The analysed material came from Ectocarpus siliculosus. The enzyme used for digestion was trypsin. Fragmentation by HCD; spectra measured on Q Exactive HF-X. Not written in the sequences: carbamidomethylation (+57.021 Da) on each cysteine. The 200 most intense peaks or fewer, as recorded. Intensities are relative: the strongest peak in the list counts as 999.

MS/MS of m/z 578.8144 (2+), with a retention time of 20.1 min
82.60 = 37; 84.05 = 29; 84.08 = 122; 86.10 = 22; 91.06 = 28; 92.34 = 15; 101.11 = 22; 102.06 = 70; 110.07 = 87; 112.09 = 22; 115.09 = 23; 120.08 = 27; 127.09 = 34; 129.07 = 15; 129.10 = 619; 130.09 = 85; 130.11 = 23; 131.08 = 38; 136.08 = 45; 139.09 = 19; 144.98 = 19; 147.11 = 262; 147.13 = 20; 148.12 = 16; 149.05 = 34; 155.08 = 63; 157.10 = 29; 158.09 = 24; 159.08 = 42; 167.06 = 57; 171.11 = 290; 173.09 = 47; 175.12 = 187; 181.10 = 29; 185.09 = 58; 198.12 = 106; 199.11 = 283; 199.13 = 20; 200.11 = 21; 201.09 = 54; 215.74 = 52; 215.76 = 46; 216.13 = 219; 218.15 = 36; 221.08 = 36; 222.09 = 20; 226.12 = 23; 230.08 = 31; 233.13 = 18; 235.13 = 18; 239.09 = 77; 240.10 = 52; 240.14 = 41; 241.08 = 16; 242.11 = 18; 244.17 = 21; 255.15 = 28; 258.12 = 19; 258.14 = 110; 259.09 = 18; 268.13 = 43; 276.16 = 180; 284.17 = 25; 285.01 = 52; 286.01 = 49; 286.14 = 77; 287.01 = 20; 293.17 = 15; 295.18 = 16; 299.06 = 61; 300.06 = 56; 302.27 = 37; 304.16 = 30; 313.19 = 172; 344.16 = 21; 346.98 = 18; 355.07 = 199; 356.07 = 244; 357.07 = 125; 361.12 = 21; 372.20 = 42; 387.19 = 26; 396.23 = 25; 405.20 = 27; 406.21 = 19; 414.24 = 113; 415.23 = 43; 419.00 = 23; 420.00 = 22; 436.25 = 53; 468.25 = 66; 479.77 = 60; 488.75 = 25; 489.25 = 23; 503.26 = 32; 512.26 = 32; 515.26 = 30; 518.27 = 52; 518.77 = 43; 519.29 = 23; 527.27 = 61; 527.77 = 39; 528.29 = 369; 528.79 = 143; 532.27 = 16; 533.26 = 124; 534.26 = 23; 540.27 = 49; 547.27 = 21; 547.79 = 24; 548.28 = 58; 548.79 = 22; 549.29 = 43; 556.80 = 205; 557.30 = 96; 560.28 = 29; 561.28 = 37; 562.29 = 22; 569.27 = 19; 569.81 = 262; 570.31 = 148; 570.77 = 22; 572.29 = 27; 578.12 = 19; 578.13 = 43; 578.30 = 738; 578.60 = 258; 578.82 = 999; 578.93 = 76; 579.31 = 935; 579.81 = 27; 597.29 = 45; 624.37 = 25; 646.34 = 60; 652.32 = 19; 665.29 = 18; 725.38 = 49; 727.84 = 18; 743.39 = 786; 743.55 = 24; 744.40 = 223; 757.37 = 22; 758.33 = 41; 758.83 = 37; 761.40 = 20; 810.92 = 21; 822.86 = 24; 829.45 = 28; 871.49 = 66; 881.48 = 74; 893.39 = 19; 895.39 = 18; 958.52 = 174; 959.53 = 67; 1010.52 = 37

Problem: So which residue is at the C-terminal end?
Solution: Lysine, written K.

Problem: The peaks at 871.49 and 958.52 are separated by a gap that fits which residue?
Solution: gap=87.03; residue=serine (S); residue mass=87.03

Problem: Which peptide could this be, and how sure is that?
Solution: TPSKPIGAEEK
Confidence: near certain, 99%

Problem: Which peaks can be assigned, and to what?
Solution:
- y1, 147.11
- y2, 276.16
- y3, 405.20
- y5, 533.26
- y6, 646.34
- y7, 743.39
- y7(2+), 372.20
- y8, 871.49
- y8(2+), 436.25
- y9, 958.52
- y9(2+), 479.77
- y10(2+), 528.29
- b2, 199.11
- b3, 286.14
- b4, 414.24
- b6, 624.37
- b9, 881.48
- b10, 1010.52
- y1-18, 129.10
- y1-17, 130.09
- y3-18, 387.19
- y7-18, 725.38
- y10-18(2+), 519.29
- b2-18, 181.10
- b3-18, 268.13
- b4-18, 396.23
- a2, 171.11
- a3, 258.14
- prec-18(2+), 569.81
- prec(2+), 578.82
- int(GA), 129.07
- int(PS-28), 157.10
- int(AE-28), 173.09
- int(PS), 185.09
- int(SK-18), 198.12
- int(AE), 201.09
- int(SK), 216.13
- int(EE-18), 241.08
- int(EE), 259.09
- int(PSK-18), 295.18
- int(PSK), 313.19
- int(PIGAE), 468.25
- int(PIGAEE), 597.29
- immonium E-18, 84.05
- immonium K-17, 84.08
- immonium L/I, 86.10
- immonium K, 101.11
- immonium E, 102.06
- y1-18 isotope, 130.11
- y1 isotope, 148.12
- int(SK-18) isotope, 199.13
- b2 isotope, 200.11
- y10(2+) isotope, 528.79
- y5 isotope, 534.26
- y7 isotope, 744.40
- y9 isotope, 959.53

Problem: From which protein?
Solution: RNA binding protein (ISS) (Esi_0039_0141, D7G018), residues 319 to 329.

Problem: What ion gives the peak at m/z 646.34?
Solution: The peak at m/z 646.34 comes from y6, that is, the last 6 residues (IGAEEK), charge 1+.